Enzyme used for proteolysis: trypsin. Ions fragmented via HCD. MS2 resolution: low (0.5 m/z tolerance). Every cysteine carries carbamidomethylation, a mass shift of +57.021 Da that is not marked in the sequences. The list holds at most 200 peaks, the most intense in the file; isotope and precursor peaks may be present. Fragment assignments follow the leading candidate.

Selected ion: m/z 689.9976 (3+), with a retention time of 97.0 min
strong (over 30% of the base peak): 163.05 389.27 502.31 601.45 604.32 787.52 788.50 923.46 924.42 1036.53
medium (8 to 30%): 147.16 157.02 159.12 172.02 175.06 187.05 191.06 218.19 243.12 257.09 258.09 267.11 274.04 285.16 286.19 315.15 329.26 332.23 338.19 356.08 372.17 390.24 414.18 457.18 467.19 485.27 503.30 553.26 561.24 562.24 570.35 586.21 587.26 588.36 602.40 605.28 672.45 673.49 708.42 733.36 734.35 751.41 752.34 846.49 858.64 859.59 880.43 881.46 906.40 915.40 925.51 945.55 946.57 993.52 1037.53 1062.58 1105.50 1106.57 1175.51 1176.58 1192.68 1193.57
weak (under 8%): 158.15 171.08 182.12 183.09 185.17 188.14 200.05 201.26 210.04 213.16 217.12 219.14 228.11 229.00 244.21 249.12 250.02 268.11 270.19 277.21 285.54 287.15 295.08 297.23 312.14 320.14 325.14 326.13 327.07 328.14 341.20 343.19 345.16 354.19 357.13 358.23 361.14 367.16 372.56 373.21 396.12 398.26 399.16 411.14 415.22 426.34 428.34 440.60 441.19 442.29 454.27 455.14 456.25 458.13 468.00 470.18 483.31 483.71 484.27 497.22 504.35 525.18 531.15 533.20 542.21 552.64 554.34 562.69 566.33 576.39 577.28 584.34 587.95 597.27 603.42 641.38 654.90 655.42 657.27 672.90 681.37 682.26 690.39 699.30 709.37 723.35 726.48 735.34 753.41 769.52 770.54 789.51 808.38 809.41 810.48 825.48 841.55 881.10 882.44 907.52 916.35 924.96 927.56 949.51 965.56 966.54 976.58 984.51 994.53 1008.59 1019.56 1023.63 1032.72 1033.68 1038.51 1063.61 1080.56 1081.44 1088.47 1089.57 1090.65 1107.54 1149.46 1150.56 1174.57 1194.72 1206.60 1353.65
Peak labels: 147.16 y1; 218.19 y2; 332.23 y3; 389.27 y4; 502.31 y5; 601.45 y6; 672.45 y7; 787.52 y8; 858.64 y9; 945.55 y10; 191.06 b1; 338.19 b2; 467.19 b3; 604.32 b4; 751.41 b5; 808.38 b6; 923.46 b7; 1036.53 b8; 769.52 y8-H2O; 1105.50 b9-H2O; 553.26 b9-H2O^2; 163.05 a1; 733.36 b5-H2O or y15^2; 390.24 y4 M+1; 468.00 b3 M+1; 503.30 y5 M+1; 602.40 y6 M+1; 605.28 b4 M+1; 770.54 y8-H2O M+1; 788.50 y8 M+1; 859.59 y9 M+1; 924.42 b7 M+1; 946.57 y10 M+1; 1037.53 b8 M+1
Match: [Carbamyl]-FFEHFGDLSSADAVLGNAK (confidence 0.85)
Modified residues: carbamylation on the N-terminus | Elemental formula: C93H134N24O30 | Theoretical neutral mass: 2066.9698 Da | Matched intensity: 46% | Cleavages seen: 18 of 18 | Observed mass: 2066.971 Da